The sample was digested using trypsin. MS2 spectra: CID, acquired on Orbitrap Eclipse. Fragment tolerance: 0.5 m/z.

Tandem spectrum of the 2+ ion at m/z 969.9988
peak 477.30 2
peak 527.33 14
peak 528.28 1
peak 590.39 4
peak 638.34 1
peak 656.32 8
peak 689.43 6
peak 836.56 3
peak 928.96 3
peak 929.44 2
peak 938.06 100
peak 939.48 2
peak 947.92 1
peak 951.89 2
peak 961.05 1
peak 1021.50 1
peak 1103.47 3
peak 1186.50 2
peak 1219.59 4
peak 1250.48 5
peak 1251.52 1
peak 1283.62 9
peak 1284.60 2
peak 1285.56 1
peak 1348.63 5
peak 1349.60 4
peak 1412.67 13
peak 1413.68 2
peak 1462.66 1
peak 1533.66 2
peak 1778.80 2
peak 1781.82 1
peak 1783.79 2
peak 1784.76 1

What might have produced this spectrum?
[+304.2071]-TALVFGQM[+15.9949]DEPPGTR
Confidence in the match: very high

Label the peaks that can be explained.
477.30 b2; 527.33 y5; 528.28 y5 isotope; 590.39 b3; 638.34 y6-H2O; 656.32 y6; 689.43 b4; 836.56 b5; 1103.47 y10; 1250.48 y11; 1251.52 y11 isotope; 1283.62 b9; 1284.60 b9 isotope; 1412.67 b10; 1413.68 b10 isotope; 1533.66 y14

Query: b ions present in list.
b2, b3, b4, b5, b9 and b10.